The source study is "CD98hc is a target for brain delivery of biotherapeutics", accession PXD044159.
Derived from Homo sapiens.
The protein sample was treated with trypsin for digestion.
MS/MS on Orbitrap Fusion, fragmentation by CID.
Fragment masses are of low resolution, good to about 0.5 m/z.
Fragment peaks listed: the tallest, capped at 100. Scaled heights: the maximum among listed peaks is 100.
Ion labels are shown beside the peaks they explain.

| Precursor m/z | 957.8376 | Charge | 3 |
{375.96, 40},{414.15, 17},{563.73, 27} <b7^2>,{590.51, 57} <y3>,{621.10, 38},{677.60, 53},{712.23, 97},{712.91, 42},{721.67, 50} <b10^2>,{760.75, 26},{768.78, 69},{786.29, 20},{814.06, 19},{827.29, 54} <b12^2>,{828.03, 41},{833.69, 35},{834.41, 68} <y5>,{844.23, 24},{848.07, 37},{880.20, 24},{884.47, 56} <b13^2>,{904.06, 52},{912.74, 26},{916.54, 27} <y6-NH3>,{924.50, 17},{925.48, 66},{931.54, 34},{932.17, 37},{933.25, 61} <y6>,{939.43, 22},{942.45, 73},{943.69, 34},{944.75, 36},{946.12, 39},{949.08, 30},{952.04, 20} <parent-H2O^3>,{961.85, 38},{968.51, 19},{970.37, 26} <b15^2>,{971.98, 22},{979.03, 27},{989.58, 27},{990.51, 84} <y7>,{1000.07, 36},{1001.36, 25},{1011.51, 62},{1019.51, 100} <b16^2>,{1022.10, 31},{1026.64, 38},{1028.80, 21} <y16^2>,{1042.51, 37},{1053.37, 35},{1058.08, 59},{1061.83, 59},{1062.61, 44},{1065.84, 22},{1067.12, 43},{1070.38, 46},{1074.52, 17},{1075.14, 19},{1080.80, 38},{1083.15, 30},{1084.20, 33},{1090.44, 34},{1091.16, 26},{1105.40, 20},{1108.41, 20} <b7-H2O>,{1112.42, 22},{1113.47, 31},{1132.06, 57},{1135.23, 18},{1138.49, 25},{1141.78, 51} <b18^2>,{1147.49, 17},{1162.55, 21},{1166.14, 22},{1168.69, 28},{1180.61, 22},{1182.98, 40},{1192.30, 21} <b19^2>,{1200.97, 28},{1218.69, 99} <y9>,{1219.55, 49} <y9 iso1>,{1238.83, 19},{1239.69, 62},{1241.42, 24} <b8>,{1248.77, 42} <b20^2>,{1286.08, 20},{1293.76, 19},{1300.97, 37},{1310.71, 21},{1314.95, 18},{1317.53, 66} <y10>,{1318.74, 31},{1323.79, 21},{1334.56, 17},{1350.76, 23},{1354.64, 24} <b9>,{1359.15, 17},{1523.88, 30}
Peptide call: [+229.1629]-SQYAHYFDLSLVNNGVDETLK[+229.1629] (confidence 99%)
PTMs: a TMT 6/10/11-plex tag on the N-terminus and a TMT 6/10/11-plex tag on K21
Elemental formula: C124[13C]8H201N29[15N]2O40
Calculated monoisotopic mass: 2870.4856 Da
Mass error: +1.9 ppm
Share of listed intensity explained: 29%
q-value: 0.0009
From protein: 55 kDa erythrocyte membrane protein (MPP1, Q00013)
Protein's organism: Homo sapiens
Neutral mass: 2870.491 Da
Residues the ladder does not order: S1-H5, Y6-F7, D17-E18